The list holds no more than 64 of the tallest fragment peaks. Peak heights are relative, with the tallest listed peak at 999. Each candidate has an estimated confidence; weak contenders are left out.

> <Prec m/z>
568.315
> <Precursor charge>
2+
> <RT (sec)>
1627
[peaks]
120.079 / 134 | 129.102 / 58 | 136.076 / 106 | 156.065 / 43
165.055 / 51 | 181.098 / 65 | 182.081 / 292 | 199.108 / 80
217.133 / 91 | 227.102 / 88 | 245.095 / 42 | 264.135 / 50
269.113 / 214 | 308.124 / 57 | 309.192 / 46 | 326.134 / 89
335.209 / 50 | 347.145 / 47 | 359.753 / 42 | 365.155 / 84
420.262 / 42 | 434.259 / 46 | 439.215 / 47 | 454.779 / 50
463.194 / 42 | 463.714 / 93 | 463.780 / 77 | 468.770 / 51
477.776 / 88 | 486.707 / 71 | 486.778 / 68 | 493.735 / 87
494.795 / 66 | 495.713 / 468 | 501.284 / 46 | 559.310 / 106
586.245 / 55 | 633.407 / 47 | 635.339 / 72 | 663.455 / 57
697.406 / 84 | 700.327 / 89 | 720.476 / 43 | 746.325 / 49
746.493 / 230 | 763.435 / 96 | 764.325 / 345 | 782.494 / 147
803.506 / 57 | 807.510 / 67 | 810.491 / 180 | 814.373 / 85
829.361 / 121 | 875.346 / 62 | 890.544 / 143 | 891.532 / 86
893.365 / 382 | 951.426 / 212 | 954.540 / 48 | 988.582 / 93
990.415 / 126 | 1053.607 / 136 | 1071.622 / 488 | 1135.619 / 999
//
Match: M(ox)PKKPVLGSY
Confidence: 0.99
Mods: oxidation on M1 | Formula: C52H86N12O14S | Monoisotopic mass: 1134.6107 Da | Intensity explained: 47% | Protein's organism: Homo sapiens | Residues the ladder does not order: P5-V6
Peak assignments:
immonium Y 136.076
b2-CH4SO 181.098
y1 182.081
b2 245.095
y2 269.113
y3-H2O 308.124
b3-CH4SO 309.192
y3 326.134
b8^2 434.259
y4 439.215
b9-H2O^2 468.770
b9^2 477.776
y9^2 494.795
b4 501.284
prec-H2O^2 559.310
b6-CH4SO 633.407
y6 635.339
internal PKKPVL 663.455
b6 697.406
b7-CH4SO 746.493
y7 763.435
a7 782.494
b7 810.491
b9-CH4SO 890.544
y8 891.532
b9 954.540
y9 988.582
prec 1135.619

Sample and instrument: Organism of origin: Homo sapiens. Recorded for this sample: strain: C1R.B*35:01; material: B-lymphoblastoid cells; genotype: transfected with HLA-B*35:01; treatment: uninfected; extract: HLA class I peptides immunopurified with W6/32 antibody; fraction: pool 4. The peptides were measured without protease digestion. Data acquired on Q Exactive.